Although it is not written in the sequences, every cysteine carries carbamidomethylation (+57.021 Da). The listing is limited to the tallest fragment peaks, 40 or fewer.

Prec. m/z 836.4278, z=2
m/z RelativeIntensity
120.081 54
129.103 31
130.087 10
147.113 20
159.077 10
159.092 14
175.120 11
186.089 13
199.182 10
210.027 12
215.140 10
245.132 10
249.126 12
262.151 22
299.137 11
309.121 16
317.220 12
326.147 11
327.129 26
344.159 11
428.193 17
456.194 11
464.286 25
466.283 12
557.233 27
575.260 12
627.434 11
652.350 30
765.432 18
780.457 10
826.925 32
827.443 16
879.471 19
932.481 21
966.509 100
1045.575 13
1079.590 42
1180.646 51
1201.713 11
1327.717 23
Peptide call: QGGTFTISNLGMFGIK isolated at M+1, 90%
Monoisotopic mass: 1669.8498 Da
Bond coverage: 11 of 15
Protein's organism: Homo sapiens
Order taken from the database: Q1-G2, G3-T4, G11-M12, G14-I15
Peak identities: 966.509 = y(9), 120.081 = Imm-F, 1180.646 = y(11), 1079.590 = y(10), 826.925 = precursor-H2O++, 129.103 = y(1)-H2O, 652.350 = y(6), 327.129 = b(4)-NH3, 464.286 = y(4), 1327.717 = y(12), 147.113 = y(1), 879.471 = y(8), 765.432 = y(7), 186.089 = b(2), 249.126 = internal-TF, 317.220 = y(3), 344.159 = b(4), 326.147 = b(4)-H2O, 130.087 = y(1)-NH3, 159.077 = internal-GT, 215.140 = internal-TI

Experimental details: The sample under study is from Homo sapiens. Sample conditions: material: lung tissue; clinical group: lung adenocarcinoma tumor; method: nanoLC-MS/MS, Q Exactive Plus, data-dependent, label-free. The data were collected using HCD fragmentation.